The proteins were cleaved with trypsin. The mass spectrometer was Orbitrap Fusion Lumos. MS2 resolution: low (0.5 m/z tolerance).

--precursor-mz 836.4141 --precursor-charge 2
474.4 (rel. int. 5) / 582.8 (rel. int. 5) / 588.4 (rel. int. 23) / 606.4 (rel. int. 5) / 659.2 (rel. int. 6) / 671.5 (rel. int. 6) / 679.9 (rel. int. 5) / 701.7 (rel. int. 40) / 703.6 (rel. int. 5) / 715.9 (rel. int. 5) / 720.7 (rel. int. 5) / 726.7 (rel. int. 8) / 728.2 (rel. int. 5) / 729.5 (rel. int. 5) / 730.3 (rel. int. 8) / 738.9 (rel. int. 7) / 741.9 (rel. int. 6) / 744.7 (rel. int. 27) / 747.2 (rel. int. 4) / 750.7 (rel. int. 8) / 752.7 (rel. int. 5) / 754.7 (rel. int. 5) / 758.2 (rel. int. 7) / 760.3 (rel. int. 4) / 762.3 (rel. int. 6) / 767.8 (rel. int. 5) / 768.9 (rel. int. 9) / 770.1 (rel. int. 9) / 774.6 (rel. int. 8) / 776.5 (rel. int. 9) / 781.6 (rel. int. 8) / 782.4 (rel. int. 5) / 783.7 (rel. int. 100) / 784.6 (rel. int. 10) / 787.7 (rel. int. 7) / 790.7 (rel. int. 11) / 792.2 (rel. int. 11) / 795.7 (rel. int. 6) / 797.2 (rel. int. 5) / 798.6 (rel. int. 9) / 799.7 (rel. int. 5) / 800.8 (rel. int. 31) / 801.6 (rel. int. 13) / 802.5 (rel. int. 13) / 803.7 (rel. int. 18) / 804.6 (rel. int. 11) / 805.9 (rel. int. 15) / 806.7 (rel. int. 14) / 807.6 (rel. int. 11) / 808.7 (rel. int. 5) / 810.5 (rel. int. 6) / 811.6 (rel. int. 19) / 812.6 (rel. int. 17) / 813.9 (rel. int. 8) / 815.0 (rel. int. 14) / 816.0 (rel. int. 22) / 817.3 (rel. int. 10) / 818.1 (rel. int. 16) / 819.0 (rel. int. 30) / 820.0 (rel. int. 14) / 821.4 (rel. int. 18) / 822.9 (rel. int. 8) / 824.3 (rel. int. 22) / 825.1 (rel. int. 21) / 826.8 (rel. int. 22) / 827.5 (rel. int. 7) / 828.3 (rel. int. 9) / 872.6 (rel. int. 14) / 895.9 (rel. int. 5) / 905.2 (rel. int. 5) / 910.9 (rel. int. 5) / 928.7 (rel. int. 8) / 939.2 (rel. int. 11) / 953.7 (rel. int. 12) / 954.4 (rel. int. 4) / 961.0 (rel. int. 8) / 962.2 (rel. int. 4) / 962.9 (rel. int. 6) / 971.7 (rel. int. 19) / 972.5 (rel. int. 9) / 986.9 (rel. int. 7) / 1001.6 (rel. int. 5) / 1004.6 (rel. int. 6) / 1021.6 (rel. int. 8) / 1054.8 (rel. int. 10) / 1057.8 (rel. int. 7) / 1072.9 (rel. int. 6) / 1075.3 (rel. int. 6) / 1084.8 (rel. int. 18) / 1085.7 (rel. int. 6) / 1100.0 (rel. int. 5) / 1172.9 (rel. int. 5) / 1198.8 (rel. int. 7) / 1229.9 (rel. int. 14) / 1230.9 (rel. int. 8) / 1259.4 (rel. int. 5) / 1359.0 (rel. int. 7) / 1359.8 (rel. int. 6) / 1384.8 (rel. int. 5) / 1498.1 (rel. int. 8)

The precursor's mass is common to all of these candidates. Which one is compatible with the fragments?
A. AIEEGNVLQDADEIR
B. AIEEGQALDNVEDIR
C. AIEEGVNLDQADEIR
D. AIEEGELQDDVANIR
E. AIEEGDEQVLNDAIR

Candidate E: AIEEGDEQVLNDAIR.

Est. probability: 0.99
Peak assignments: 474.4 y4, 588.4 y5, 701.7 y6, 726.7 b7-H2O, 744.7 b7 or y13^2+, 783.7 y7-NH3, 784.6 y7-NH3 13C, 800.8 y7, 801.6 y7 13C, 872.6 b8, 928.7 y8, 953.7 b9-H2O, 971.7 b9, 1057.8 y9, 1084.8 b10, 1085.7 b10 13C, 1172.9 y10, 1198.8 b11, 1229.9 y11, 1230.9 y11 13C, 1359.0 y12, 1384.8 b13, 1498.1 b14